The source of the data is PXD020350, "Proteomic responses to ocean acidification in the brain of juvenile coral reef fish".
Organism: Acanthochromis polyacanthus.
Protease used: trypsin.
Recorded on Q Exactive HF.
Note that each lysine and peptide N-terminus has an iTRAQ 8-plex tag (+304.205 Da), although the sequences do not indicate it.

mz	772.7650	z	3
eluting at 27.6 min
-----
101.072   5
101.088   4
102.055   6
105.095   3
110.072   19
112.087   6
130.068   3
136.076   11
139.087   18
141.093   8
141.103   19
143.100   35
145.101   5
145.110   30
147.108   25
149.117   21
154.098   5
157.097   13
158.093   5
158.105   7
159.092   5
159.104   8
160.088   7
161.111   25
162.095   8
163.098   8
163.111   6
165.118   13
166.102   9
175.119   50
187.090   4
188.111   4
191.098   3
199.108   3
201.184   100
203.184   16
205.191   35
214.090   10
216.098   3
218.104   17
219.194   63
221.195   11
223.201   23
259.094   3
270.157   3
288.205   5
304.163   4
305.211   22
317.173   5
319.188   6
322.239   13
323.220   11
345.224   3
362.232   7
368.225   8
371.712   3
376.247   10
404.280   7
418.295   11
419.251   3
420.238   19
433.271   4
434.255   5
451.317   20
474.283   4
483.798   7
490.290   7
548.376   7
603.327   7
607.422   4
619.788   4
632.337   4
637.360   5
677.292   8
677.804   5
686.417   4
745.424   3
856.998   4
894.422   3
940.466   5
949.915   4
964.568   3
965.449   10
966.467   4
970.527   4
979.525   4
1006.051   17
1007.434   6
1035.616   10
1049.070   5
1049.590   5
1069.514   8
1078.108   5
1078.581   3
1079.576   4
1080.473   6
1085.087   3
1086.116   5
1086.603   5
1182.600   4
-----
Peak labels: y1 +R at 175.119; y2 +K at 607.422; y5 +EVE at 964.568; y6 +A at 1035.616; b1 +G at 362.232; b2 +Q at 490.290; b3 +F at 637.360; b6 +STD at 940.466; b7 +E at 1069.514; b8 +L at 1182.600; y1-NH3 at 158.093; y5-NH3²⁺ at 474.283; immonium Q at 101.072; immonium E at 102.055; immonium R-NH3 at 112.087; whole tag at 305.211
Best match: GQFSTDELVAEVEKR
Reliability: fairly high
PTMs: only the fixed ones | Mass error: +6.4 ppm | Intensity explained: 14% | Backbone bonds with an ion: 10 of 14 | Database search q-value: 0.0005 | Neutral mass: 2315.273 Da | Order taken from the database: S4-D6, E11-E13